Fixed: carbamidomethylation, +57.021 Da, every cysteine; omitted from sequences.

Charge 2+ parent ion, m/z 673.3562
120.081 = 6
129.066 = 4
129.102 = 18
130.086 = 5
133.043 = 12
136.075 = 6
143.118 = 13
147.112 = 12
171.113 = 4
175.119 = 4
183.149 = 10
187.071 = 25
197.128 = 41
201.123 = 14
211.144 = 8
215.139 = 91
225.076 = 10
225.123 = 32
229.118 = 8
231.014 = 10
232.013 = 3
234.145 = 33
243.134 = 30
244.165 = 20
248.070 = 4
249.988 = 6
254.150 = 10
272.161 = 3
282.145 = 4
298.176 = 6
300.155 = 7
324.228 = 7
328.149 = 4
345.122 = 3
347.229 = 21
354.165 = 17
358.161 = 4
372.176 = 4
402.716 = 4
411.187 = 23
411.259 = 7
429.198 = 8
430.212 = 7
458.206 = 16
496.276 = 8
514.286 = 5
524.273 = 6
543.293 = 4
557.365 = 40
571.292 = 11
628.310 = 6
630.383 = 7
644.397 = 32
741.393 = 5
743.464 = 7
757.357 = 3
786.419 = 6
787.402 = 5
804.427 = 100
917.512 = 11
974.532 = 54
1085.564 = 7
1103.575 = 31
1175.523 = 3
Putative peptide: ELEGICSPIISK
Posterior probability: 99%
Share of listed intensity explained: 78%
Precursor neutral mass: 1344.698 Da
Stretches of unproven order: E1-L2, P8-I9
Assignments: 129.10 [y1-H2O], 130.09 [y1-NH3], 133.04 [imm. C(cam)], 143.12 [int. GI-CO], 147.11 [y1], 171.11 [int. GI], 183.15 [int. PI-CO], 187.07 [int. EG], 201.12 [int. IS], 211.14 [int. PI], 215.14 [a2], 225.12 [b2-H2O], 234.15 [y2], 243.13 [b2], 248.07 [int. CS], 282.15 [int. LEG-H2O], 298.18 [int. SPI], 300.16 [int. LEG], 324.23 [int. PII], 345.12 [int. CSP], 347.23 [y3], 354.17 [b3-H2O], 372.18 [b3], 402.72 [y7^2], 411.19 [b4-H2O], 411.26 [int. SPII], 429.20 [b4], 458.21 [int. ICSP], 524.27 [b5-H2O], 557.37 [y5], 644.40 [y6], 786.42 [y7-H2O], 787.40 [y7-NH3], 804.43 [y7], 917.51 [y8], 974.53 [y9], 1085.56 [y10-H2O], 1103.58 [y10]

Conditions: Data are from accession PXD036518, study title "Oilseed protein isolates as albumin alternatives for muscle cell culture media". Experimental condition: organism: Brassica napus; material: rapeseed protein isolate; extract: alkaline extraction, acid precipitation, soluble at pH 7.2, ultrafiltration 3 kDa. The proteins were cleaved with trypsin. Acquisition: HCD on Orbitrap Exploris 480.